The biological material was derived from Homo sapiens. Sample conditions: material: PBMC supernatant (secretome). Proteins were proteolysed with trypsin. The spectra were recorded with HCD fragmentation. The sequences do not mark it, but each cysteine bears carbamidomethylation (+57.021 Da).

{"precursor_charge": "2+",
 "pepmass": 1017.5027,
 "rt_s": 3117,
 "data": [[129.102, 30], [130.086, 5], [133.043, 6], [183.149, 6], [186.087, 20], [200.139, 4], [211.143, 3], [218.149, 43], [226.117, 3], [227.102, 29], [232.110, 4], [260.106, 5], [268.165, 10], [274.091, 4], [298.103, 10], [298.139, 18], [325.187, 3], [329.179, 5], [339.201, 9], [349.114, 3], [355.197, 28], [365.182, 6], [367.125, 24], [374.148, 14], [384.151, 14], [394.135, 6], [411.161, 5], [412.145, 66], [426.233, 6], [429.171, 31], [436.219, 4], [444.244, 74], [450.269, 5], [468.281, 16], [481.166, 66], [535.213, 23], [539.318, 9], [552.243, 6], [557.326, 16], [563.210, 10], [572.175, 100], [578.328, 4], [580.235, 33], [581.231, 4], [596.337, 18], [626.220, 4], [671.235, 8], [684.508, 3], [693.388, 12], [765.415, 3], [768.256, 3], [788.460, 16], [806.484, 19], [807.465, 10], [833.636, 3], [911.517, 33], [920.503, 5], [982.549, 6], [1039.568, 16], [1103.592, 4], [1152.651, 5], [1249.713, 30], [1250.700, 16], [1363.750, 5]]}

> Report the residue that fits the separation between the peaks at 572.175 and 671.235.
The interval measures 99.060 and matches valine (V), residue mass 99.068.

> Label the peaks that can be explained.
mz,ion
129.102,y1-18
130.086,y1-17
133.043,immonium C(cam)
183.149,int. PL-28
186.087,int. AN
200.139,y2-18
211.143,int. PL
218.149,y2
226.117,int. GAP
227.102,int. PE
232.110,int. CV-28
260.106,int. CV
268.165,int. PLG
298.103,b3
298.139,int. APE
325.187,int. NPL
329.179,y3-18
339.201,int. PLGA
355.197,int. PEK
374.148,int. NCV
384.151,a4
394.135,b4-18
412.145,b4
426.233,y4-18
444.244,y4
468.281,int. PEKL
539.318,y5-18
557.326,y5
572.175,b5
671.235,b6
768.256,b7-17
911.517,y8
982.549,y9
1039.568,y10
1152.651,y11
1249.713,y12
1363.750,y13

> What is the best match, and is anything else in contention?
{"[Gln->pyro-Glu]-QDANCVNPLGAPEKLPEAK": "near certain, 99%"}

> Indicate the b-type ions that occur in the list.
b3, b4, b5 and b6.

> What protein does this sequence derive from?
Receptor-type tyrosine-protein phosphatase C (PTPRC, P08575), residues 1257 to 1275.

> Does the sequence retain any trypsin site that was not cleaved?
Cleavage was missed after K14, for a total of 1.